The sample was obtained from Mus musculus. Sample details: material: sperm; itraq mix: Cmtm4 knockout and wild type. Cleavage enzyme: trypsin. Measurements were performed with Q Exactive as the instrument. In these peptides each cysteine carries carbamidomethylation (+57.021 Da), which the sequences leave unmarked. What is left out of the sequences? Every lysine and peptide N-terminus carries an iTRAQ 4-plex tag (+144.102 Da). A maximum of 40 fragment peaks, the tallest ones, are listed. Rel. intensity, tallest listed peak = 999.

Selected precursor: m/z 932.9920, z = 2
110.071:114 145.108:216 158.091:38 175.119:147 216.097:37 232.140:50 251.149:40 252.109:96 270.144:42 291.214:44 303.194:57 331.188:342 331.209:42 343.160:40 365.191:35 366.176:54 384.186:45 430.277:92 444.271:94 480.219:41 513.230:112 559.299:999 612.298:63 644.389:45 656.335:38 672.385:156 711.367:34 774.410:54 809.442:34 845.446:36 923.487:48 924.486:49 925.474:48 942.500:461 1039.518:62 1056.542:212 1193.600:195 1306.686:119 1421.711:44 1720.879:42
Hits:
  WIDIHNPATNEVVGR (prob. 0.99)
PTMs: only the fixed ones; Monoisotopic mass: 1863.9713 Da; Error: -1.0 ppm; Backbone bonds with an ion: 12 of 14; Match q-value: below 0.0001
Peaks accounted for:
- imm(H), 110.07
- intact tag, 145.11
- y1-NH3, 158.09
- y1, 175.12
- TN internal, 216.10
- y2, 232.14
- IH internal, 251.15
- HN internal, 252.11
- PAT internal, 270.14
- a1, 303.19
- b1, 331.19
- y3, 331.21
- NEV internal, 343.16
- IHN internal, 365.19
- DIH internal, 366.18
- NPAT internal, 384.19
- y4, 430.28
- b2, 444.27
- DIHN internal, 480.22
- PATNE internal, 513.23
- b3, 559.30
- PATNEV internal, 612.30
- a4, 644.39
- y6-NH3, 656.34
- b4, 672.39
- y7, 774.41
- b5, 809.44
- y8, 845.45
- b6, 923.49
- precursor-NH3 2+, 924.49
- y9-NH3, 925.47
- y9, 942.50
- y10-NH3, 1039.52
- y10, 1056.54
- y11, 1193.60
- y13, 1421.71